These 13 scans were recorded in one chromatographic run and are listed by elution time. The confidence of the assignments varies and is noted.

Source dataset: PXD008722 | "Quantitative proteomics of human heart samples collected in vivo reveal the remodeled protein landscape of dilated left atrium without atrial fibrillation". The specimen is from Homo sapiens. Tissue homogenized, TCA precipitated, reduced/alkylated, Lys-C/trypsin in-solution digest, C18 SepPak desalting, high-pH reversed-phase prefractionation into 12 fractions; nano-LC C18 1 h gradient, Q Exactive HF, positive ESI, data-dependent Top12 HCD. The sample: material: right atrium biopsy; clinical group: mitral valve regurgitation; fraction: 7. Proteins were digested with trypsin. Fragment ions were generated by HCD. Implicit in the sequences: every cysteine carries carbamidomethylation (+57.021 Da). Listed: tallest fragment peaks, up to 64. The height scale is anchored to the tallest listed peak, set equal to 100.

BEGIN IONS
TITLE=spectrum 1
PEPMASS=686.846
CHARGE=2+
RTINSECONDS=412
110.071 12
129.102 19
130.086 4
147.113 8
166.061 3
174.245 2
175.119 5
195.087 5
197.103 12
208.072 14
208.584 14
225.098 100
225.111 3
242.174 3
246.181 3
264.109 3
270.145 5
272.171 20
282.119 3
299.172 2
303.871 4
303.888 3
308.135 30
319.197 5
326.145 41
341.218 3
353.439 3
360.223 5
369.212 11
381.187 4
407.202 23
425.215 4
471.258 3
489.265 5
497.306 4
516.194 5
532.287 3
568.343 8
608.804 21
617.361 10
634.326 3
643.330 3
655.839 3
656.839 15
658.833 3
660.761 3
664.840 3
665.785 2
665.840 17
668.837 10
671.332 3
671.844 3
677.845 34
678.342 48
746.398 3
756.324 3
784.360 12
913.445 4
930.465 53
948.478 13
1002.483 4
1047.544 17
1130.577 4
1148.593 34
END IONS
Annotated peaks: [(110.071, "immonium H"), (129.102, "y1-H2O"), (130.086, "y1-NH3"), (147.113, "y1"), (197.103, "a2"), (225.098, "b2"), (246.181, "y2"), (308.135, "b3-H2O"), (326.145, "b3"), (360.223, "y3"), (407.202, "b4-H2O"), (425.215, "b4"), (471.258, "y4-H2O"), (489.265, "y4"), (617.361, "y5"), (634.326, "y10-H2O^2"), (643.330, "y10^2"), (677.845, "p-H2O^2"), (678.342, "p-H2O^2 iso1"), (746.398, "y6"), (756.324, "b6"), (930.465, "y7-H2O"), (948.478, "y7"), (1047.544, "y8"), (1130.577, "y9-H2O"), (1148.593, "y9")]
Proposed peptide: SHTVW[Oxidation]EKENVK
P(correct): 90%
Alternative assignments: none in contention
Mods: oxidation on W5 | Theoretical neutral mass: 1371.6783 Da | Cleavages seen: 10 of 10 | From protein: Myomesin-1 (MYOM1, P52179) | Protein's organism: Homo sapiens | Order not shown by the fragments: none

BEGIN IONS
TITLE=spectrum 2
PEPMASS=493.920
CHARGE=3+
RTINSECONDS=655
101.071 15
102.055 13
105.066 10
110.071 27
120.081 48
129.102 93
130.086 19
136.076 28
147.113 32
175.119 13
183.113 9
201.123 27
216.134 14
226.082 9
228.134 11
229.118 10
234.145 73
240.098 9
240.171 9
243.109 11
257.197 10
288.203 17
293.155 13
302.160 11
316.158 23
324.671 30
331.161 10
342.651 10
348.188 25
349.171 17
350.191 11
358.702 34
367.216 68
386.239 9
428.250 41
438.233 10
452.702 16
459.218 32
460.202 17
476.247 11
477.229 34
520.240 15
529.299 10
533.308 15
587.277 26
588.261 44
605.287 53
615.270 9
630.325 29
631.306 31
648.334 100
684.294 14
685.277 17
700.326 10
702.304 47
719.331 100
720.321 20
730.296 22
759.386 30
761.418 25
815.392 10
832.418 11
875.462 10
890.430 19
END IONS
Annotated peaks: [(101.071, "immonium Q"), (102.055, "immonium E"), (120.081, "immonium F"), (129.102, "b2^2"), (130.086, "y1-NH3"), (147.113, "y1"), (201.123, "int DI-CO"), (216.134, "y2-H2O"), (228.134, "int IN"), (229.118, "int DI"), (234.145, "y2"), (240.171, "b2-NH3"), (243.109, "int NQ"), (257.197, "b2"), (316.158, "b5-NH3^2"), (324.671, "b5^2"), (331.161, "y3-H2O"), (349.171, "y3"), (386.239, "b3"), (438.233, "b7^2"), (459.218, "y4-H2O"), (460.202, "y4-NH3"), (477.229, "y4"), (520.240, "int KEFD"), (533.308, "b4"), (587.277, "y5-H2O"), (588.261, "y5-NH3"), (605.287, "y5"), (630.325, "b5-H2O"), (631.306, "b5-NH3"), (648.334, "b5"), (702.304, "y6-NH3"), (719.331, "y6"), (761.418, "b6"), (815.392, "y7-NH3"), (832.418, "y7"), (875.462, "b7")]
Proposed peptide: KKEFDINQQN[Deamidated]SK
P(correct): 80%
Alternative assignments: KKEFDINQQ[Deamidated]NSK (15%)
From protein: Myosin-6 (MYH6, P13533) | Protein's organism: Homo sapiens

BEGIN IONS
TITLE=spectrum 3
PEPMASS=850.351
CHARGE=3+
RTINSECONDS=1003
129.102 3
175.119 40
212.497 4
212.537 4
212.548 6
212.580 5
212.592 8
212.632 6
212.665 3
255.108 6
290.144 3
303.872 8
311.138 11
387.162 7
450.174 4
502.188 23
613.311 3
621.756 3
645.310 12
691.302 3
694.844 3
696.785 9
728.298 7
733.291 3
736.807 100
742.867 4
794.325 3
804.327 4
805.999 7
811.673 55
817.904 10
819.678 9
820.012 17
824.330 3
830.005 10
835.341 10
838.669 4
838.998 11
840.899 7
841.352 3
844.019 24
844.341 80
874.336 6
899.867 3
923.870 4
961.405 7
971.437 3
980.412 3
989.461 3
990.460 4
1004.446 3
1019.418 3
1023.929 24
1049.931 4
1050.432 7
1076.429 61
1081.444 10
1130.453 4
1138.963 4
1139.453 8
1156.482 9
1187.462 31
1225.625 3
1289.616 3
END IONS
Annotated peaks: [(175.119, "y1"), (255.108, "b2-NH3"), (290.144, "y2"), (387.162, "b3"), (450.174, "y3"), (502.188, "b4"), (696.785, "b11^2"), (728.298, "y12-NH3^2"), (733.291, "y6"), (736.807, "y12^2"), (794.325, "y13^2"), (804.327, "y7"), (811.673, "y20^3"), (844.019, "p-H2O^3"), (844.341, "p-NH3^3"), (874.336, "y14^2"), (899.867, "b15-NH3^2"), (923.870, "y15^2"), (961.405, "b8"), (980.412, "y16^2"), (1019.418, "y9"), (1023.929, "y17^2"), (1049.931, "b18^2"), (1050.432, "b18^2 iso1"), (1076.429, "b9"), (1081.444, "y18^2"), (1138.963, "y19^2"), (1139.453, "y10-NH3"), (1156.482, "y10"), (1187.462, "b20^2")]
Proposed peptide: DRDDSLVCDCRHNTAGPECDR selected as M+1
P(correct): 99%
Alternative assignments: none in contention
Mods: only the fixed ones | Theoretical neutral mass: 2547.0285 Da | Cleavages seen: 16 of 20 | From protein: Netrin-1 (NTN1, O95631) | Protein's organism: Homo sapiens | Order not shown by the fragments: C10-R11, N13-T14, G16-E18

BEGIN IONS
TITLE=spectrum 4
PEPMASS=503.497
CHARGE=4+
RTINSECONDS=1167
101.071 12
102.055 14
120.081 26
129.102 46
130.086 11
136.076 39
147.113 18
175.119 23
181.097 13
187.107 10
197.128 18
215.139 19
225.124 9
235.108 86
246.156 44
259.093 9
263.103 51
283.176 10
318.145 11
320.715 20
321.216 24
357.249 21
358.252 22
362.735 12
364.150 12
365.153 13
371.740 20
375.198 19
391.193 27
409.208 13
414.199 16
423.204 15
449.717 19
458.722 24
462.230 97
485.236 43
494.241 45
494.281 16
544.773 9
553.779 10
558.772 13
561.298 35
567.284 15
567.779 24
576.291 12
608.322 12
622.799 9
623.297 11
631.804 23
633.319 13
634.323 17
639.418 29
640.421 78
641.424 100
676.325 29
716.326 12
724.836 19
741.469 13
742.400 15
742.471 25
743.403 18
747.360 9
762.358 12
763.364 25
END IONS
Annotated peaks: [(101.071, "immonium Q"), (102.055, "a1"), (120.081, "immonium F"), (175.119, "y1"), (246.156, "y2"), (375.198, "y3"), (414.199, "b8-H2O^2"), (423.204, "b8^2"), (449.717, "b9-H2O^2"), (458.722, "b9^2"), (462.230, "y4"), (485.236, "b10-H2O^2"), (494.241, "b10^2"), (558.772, "b11-H2O^2"), (561.298, "y5"), (567.779, "b11^2"), (576.291, "b6-H2O"), (622.799, "b12-H2O^2"), (623.297, "b12-H2O^2 iso1"), (631.804, "b12^2"), (633.319, "int PRGNHA"), (634.323, "int PRGNHA iso1"), (676.325, "y6"), (716.326, "b14-NH3^2"), (724.836, "b14^2"), (747.360, "y7")]
Proposed peptide: EGPPRGNHAAFQADVSEAR selected as M+2
P(correct): 99%
Alternative assignments: none in contention
Mods: none | Theoretical neutral mass: 2007.9511 Da | Cleavages seen: 11 of 18 | From protein: (3R)-3-hydroxyacyl-CoA dehydrogenase (HSD17B8, Q92506) | Protein's organism: Homo sapiens | Order not shown by the fragments: E1-H8

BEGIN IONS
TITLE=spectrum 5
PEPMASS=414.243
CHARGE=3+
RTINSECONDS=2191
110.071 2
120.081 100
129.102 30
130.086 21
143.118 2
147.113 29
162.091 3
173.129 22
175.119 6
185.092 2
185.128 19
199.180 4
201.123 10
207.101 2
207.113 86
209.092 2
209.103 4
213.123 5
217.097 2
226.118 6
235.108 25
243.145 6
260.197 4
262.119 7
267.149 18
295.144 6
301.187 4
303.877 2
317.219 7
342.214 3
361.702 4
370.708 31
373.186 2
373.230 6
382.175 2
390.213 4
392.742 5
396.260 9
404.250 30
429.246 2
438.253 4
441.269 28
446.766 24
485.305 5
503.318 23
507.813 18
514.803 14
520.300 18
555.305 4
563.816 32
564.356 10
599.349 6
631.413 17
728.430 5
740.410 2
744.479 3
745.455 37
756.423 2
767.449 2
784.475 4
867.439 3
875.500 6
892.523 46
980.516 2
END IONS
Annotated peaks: [(120.081, "immonium F"), (129.102, "y1-H2O"), (130.086, "y1-NH3"), (147.113, "y1"), (173.129, "a2"), (201.123, "b2"), (207.113, "int SF-CO"), (217.097, "int SF-H2O"), (235.108, "int SF"), (243.145, "int NK"), (260.197, "y2"), (262.119, "int FN"), (267.149, "int FF-CO"), (295.144, "int FF"), (317.219, "y3"), (342.214, "int NKV"), (373.230, "y7^2"), (382.175, "int SFF"), (390.213, "int FNK"), (404.250, "y4"), (429.246, "int NKVS"), (438.253, "y8-NH3^2"), (446.766, "y8^2"), (485.305, "y5-H2O"), (503.318, "y5"), (520.300, "y9^2"), (555.305, "y10-NH3^2"), (563.816, "y10^2"), (631.413, "y6"), (728.430, "y7-NH3"), (745.455, "y7"), (875.500, "y8-NH3"), (892.523, "y8"), (980.516, "b9")]
Proposed peptide: ISFFNKVSGLK selected as M+1
P(correct): 99%
Alternative assignments: none in contention
Mods: none | Theoretical neutral mass: 1238.7023 Da | Cleavages seen: 10 of 10 | From protein: Titin (TTN, Q8WZ42) | Protein's organism: Homo sapiens | Order not shown by the fragments: none

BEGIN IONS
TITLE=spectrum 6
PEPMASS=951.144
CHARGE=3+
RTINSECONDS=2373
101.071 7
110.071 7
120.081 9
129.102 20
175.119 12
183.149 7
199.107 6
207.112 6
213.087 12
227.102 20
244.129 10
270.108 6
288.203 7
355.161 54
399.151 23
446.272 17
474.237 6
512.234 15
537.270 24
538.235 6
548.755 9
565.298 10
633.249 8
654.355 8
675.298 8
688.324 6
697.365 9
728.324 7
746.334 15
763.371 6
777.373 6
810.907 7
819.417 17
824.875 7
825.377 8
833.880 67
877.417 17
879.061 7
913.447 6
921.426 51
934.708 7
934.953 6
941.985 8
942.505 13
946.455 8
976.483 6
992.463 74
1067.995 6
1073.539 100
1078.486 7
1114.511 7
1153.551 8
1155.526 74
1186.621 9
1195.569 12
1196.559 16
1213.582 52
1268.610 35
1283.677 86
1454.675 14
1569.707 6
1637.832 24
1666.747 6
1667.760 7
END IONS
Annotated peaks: [(101.071, "immonium Q"), (175.119, "y1"), (244.129, "y4-NH3^2"), (288.203, "y2"), (355.161, "int PEQ"), (537.270, "y9^2"), (548.755, "b11-H2O^2"), (565.298, "int PEQPL"), (688.324, "b7"), (697.365, "y12-H2O^2"), (763.371, "y6"), (810.907, "y14-NH3^2"), (819.417, "y14^2"), (877.417, "y7"), (976.483, "y8"), (1073.539, "y9"), (1114.511, "b11"), (1186.621, "y10"), (1195.569, "b12-H2O"), (1196.559, "b12-NH3"), (1213.582, "b12"), (1283.677, "y11"), (1637.832, "y14")]
Proposed peptide: SGETANKPQNSVPEQPLPVNCVSELR selected as M+1
P(correct): 90%
Alternative assignments: none in contention
Mods: only the fixed ones | Theoretical neutral mass: 2849.3978 Da | Cleavages seen: 11 of 25 | From protein: Actin filament-associated protein 1-like 1 (AFAP1L1, Q8TED9) | Protein's organism: Homo sapiens | Order not shown by the fragments: S1-K7, P8-S11, P13-Q15, C21-E24

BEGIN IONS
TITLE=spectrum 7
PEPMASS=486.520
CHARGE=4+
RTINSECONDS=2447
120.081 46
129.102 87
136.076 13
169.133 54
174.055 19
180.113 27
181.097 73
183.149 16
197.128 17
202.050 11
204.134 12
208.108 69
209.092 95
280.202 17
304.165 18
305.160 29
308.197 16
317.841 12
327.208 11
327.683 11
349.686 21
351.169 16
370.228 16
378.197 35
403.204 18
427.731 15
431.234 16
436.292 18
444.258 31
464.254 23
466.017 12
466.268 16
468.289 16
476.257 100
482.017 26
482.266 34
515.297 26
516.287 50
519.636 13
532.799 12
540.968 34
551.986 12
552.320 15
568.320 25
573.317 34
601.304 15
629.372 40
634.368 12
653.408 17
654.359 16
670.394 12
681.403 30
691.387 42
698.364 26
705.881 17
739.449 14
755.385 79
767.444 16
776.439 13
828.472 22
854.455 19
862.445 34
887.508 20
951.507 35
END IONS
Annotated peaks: [(129.102, "y1-H2O"), (169.133, "int PV-CO"), (197.128, "int PV"), (204.134, "y2"), (208.108, "b2-H2O"), (209.092, "b2-NH3"), (305.160, "b3-H2O"), (308.197, "int PPL"), (317.841, "y9^3"), (349.686, "y6^2"), (351.169, "y3"), (378.197, "y7^2"), (427.731, "y8^2"), (431.234, "b7-H2O^2"), (436.292, "int PPLK"), (444.258, "y9-CH4SO^2"), (464.254, "y4"), (476.257, "y9^2"), (482.017, "p-H2O^4"), (482.266, "p-NH3^4"), (515.297, "b5-H2O"), (532.799, "y10^2"), (540.968, "y14^3"), (573.317, "y15^3"), (634.368, "y6-CH4SO"), (654.359, "int PPLKW[Dioxidation]"), (670.394, "int PLKW[Dioxidation]L"), (691.387, "y7-CH4SO"), (698.364, "y6"), (705.881, "y12^2"), (755.385, "y7"), (767.444, "int PPLKW[Dioxidation]L"), (854.455, "y8"), (862.445, "b7-NH3"), (887.508, "y9-CH4SO"), (951.507, "y9")]
Proposed peptide: QPPPLKW[Dioxidation]LPVGPHIM[Oxidation]GK
P(correct): 85%
Alternative assignments: none in contention
Mods: dioxidation on W7 and oxidation on M15 | Theoretical neutral mass: 1942.0499 Da | Cleavages seen: 11 of 16 | From protein: Thiol S-methyltransferase TMT1B (TMT1B, Q6UX53) | Protein's organism: Homo sapiens | Order not shown by the fragments: Q1-P2, P4-L5, K6-W7, P12-H13, G16-K17

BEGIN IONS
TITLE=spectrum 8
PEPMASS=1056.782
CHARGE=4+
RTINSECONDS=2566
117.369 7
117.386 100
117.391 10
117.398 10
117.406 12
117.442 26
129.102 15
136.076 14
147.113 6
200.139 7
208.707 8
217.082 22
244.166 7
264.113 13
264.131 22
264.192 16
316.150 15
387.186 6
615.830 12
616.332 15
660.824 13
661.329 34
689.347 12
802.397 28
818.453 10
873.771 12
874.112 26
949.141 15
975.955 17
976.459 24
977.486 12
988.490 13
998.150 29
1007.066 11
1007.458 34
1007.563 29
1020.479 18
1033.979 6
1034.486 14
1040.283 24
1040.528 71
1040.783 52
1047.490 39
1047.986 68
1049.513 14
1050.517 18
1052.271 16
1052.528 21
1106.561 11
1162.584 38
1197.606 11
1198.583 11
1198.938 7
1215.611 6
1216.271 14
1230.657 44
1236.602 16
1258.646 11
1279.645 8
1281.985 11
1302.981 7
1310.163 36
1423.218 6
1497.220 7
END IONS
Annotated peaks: [(129.102, "y1-H2O"), (147.113, "y1"), (217.082, "b2"), (316.150, "b3"), (387.186, "b4"), (615.830, "y11^2"), (616.332, "y11^2 iso1"), (689.347, "y12^2"), (802.397, "y14^2"), (818.453, "y7"), (873.771, "b24^3"), (874.112, "b24^3 iso1"), (949.141, "b26^3"), (977.486, "y35^4"), (998.150, "b27^3"), (1040.283, "p-CH4SO^4"), (1040.528, "p-CH4SO^4 iso1"), (1040.783, "p-CH4SO^4 iso2"), (1049.513, "y19-H2O^2"), (1197.606, "b22^2"), (1230.657, "y11"), (1236.602, "y33^3"), (1302.981, "y35^3"), (1310.163, "b24^2"), (1423.218, "b26^2")]
Proposed peptide: SEVAKDFEPERVVAAPQRPGTEPQPEM[Oxidation]PDTVLQSETLK selected as M+2
P(correct): 90%
Alternative assignments: none in contention
Mods: oxidation on M27 | Theoretical neutral mass: 4221.0900 Da | Cleavages seen: 10 of 37 | From protein: Mitochondrial proton/calcium exchanger protein (LETM1, O95202) | Protein's organism: Homo sapiens | Order not shown by the fragments: S1-E2, D6-E22, P23-Q24, P25-E26, P28-V31, L32-L37

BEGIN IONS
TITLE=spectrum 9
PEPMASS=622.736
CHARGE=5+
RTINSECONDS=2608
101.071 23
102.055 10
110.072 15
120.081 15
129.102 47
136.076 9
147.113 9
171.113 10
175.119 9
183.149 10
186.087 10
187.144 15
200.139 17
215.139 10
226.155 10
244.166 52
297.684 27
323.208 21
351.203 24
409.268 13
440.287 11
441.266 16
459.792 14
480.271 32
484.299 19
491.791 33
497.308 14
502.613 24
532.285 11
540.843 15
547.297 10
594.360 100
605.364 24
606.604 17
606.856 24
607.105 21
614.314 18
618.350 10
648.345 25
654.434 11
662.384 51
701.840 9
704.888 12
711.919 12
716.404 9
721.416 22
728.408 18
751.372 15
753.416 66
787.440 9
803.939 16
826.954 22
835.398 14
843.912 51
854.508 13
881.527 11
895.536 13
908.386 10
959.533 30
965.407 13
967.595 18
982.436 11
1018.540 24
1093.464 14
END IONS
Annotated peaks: [(101.071, "immonium Q"), (102.055, "immonium E"), (110.072, "immonium H"), (129.102, "b2^2"), (147.113, "y1"), (171.113, "int VA"), (186.087, "int GQ"), (226.155, "y2-H2O"), (244.166, "y2"), (297.684, "y6^2"), (351.203, "int PGPV"), (440.287, "y4"), (484.299, "b9^2"), (497.308, "y5"), (540.843, "b10^2"), (594.360, "y6"), (605.364, "b11^2"), (654.434, "b6"), (662.384, "b12^2"), (701.840, "y14^2"), (711.919, "b13^2"), (751.372, "y15^2"), (835.398, "y17-NH3^2"), (843.912, "y17^2"), (854.508, "b8"), (967.595, "b9")]
Proposed peptide: KKQVAVAELLENVGQVNEHDGGAQPGPVPK selected as M+1
P(correct): 99%
Alternative assignments: none in contention
Mods: none | Theoretical neutral mass: 3107.6364 Da | Cleavages seen: 15 of 29 | From protein: Wolframin (WFS1, O76024) | Protein's organism: Homo sapiens | Order not shown by the fragments: Q3-V6, A7-E8, G14-Q15, N17-Q24, P27-V28

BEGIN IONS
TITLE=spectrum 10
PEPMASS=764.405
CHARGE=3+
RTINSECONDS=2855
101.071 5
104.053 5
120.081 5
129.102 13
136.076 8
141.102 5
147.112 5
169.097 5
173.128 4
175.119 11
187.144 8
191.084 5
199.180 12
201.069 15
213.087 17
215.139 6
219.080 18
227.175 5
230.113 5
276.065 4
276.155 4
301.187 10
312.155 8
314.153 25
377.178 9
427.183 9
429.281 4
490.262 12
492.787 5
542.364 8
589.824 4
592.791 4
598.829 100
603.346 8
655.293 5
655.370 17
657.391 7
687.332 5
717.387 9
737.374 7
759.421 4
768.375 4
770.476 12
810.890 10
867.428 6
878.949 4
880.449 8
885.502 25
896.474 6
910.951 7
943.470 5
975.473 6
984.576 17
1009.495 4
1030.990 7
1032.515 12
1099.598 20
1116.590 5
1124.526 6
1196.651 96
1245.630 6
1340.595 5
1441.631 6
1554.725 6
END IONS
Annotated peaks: [(136.076, "immonium Y"), (175.119, "y1"), (199.180, "a2"), (227.175, "b2"), (377.178, "y3"), (490.262, "y4"), (603.346, "y5"), (717.387, "y6"), (880.449, "y7"), (910.951, "y16-H2O^2"), (975.473, "y18-NH3^2"), (1009.495, "y8"), (1032.515, "y19^2"), (1124.526, "y9"), (1340.595, "y11"), (1441.631, "y12"), (1554.725, "y13")]
Proposed peptide: ILPAGGKVLTSEDEYNLLSDR selected as M+1
P(correct): 99%
Alternative assignments: none in contention
Mods: none | Theoretical neutral mass: 2289.1852 Da | Cleavages seen: 12 of 20 | From protein: Protein Niban 1 (NIBAN1, Q9BZQ8) | Protein's organism: Homo sapiens | Order not shown by the fragments: P3-V8, S11-E12, S19-D20

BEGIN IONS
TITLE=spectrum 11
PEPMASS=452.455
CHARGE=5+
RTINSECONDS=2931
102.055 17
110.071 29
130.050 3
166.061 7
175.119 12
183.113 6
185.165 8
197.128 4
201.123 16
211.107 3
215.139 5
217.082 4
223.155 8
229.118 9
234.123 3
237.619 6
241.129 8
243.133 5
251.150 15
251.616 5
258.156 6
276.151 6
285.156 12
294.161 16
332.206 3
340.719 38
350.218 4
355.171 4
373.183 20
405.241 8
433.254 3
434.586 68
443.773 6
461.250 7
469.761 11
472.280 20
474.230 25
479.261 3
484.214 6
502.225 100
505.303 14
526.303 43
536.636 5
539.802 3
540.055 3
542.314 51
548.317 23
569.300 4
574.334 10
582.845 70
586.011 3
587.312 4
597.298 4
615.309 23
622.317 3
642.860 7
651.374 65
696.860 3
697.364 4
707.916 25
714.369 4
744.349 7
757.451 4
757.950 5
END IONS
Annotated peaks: [(102.055, "immonium E"), (110.071, "immonium H"), (175.119, "y1"), (201.123, "int EV-CO"), (211.107, "int EV-H2O"), (215.139, "int EL-CO"), (223.155, "int IH-CO"), (229.118, "int EV"), (241.129, "b2-NH3"), (243.133, "int EL"), (251.150, "int IH"), (251.616, "b4^2"), (258.156, "b2"), (332.206, "y5-NH3^2"), (340.719, "y5^2"), (350.218, "int VIH"), (355.171, "b3-H2O"), (373.183, "b3"), (405.241, "y6^2"), (434.586, "y10^3"), (461.250, "y7-NH3^2"), (469.761, "y7^2"), (472.280, "y11^3"), (474.230, "a4"), (479.261, "int EVIH"), (484.214, "b4-H2O"), (502.225, "b4"), (505.303, "y12^3"), (526.303, "y8^2"), (548.317, "y13^3"), (574.334, "y9-NH3^2"), (582.845, "y9^2"), (586.011, "y14^3"), (587.312, "a5"), (597.298, "b5-H2O"), (615.309, "b5"), (642.860, "y10-NH3^2"), (651.374, "y10^2"), (707.916, "y11^2"), (744.349, "b6"), (757.451, "y12^2"), (757.950, "y12^2 iso1")]
Proposed peptide: TRDELEVIHLIEEHRLVR selected as M+1
P(correct): 99%
Alternative assignments: none in contention
Mods: none | Theoretical neutral mass: 2256.2339 Da | Cleavages seen: 13 of 17 | From protein: RNA-binding protein RO60 (RO60, P10155) | Protein's organism: Homo sapiens | Order not shown by the fragments: T1-R2, H14-V17

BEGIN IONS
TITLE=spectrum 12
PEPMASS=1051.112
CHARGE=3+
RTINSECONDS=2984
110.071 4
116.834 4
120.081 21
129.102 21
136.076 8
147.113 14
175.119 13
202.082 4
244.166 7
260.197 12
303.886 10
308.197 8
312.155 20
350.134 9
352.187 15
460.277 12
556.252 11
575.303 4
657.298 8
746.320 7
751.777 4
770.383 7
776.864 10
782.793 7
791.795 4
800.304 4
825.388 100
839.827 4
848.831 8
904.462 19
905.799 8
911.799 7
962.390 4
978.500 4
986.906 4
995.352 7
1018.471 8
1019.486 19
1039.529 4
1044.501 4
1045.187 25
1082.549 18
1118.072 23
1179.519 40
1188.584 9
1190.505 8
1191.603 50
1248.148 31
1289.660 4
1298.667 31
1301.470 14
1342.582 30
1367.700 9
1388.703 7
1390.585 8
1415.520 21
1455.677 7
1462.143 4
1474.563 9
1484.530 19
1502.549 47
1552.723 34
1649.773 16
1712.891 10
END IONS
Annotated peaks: [(110.071, "immonium H"), (120.081, "immonium F"), (129.102, "y1-H2O"), (136.076, "immonium Y"), (147.113, "y1"), (202.082, "int SN"), (260.197, "y2"), (308.197, "int PPL"), (460.277, "y4"), (575.303, "y5"), (746.320, "int PPLYCD"), (751.777, "b13^2"), (776.864, "y13^2"), (791.795, "b14-NH3^2"), (800.304, "b14^2"), (825.388, "y14^2"), (839.827, "b15-H2O^2"), (848.831, "b15^2"), (904.462, "y8"), (986.906, "b17^2"), (1019.486, "y9"), (1179.519, "y10"), (1301.470, "b11"), (1342.582, "y11"), (1415.520, "b12"), (1455.677, "y12"), (1484.530, "b13-H2O"), (1502.549, "b13"), (1552.723, "y13"), (1649.773, "y14")]
Proposed peptide: HSDFASNCCSINSPPLYCDSEIDAELK with a sodium ion in place of a proton (+21.982 Da); the site is not settled
P(correct): 90%
Alternative assignments: none in contention
From protein: Vitamin D-binding protein (GC, P02774) | Protein's organism: Homo sapiens

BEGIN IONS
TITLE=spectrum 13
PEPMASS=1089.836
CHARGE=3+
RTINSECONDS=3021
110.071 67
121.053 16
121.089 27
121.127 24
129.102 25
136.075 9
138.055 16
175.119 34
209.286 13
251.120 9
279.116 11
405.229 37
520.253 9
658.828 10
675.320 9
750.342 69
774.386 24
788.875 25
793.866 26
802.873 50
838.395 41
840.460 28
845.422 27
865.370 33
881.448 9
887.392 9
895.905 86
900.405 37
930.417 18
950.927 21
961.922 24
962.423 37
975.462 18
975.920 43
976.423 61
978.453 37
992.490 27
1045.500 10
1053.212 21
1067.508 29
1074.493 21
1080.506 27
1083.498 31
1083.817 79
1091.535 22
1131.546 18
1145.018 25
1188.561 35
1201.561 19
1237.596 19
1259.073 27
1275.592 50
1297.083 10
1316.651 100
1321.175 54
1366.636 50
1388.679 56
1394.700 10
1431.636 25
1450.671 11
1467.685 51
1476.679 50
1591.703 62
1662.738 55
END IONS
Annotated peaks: [(110.071, "immonium H"), (175.119, "y1"), (405.229, "y3"), (520.253, "y4"), (658.828, "y11^2"), (675.320, "b5"), (750.342, "y6"), (774.386, "b6"), (793.866, "b14-H2O^2"), (802.873, "b14^2"), (838.395, "b15^2"), (845.422, "b7"), (865.370, "y7"), (887.392, "b16-NH3^2"), (895.905, "b16^2"), (900.405, "y15^2"), (950.927, "y16^2"), (975.462, "b8-NH3"), (975.920, "b17^2"), (976.423, "b17^2 iso1"), (978.453, "y8"), (992.490, "b8"), (1083.498, "p-H2O^3"), (1083.817, "p-NH3^3"), (1091.535, "y9"), (1145.018, "b20^2"), (1201.561, "b21^2"), (1237.596, "b11"), (1259.073, "b22^2"), (1316.651, "y11"), (1366.636, "b12"), (1431.636, "b25^2"), (1467.685, "b13"), (1476.679, "y12"), (1591.703, "y13"), (1662.738, "y14")]
Proposed peptide: RQNFEVAFSSAETHADCPQLLDTEDMVR selected as M+1
P(correct): 99%
Alternative assignments: none in contention
Mods: only the fixed ones | Theoretical neutral mass: 3265.4768 Da | Cleavages seen: 18 of 27 | Order not shown by the fragments: R1-E5, S9-A11, P18-Q19, T23-E24, M26-V27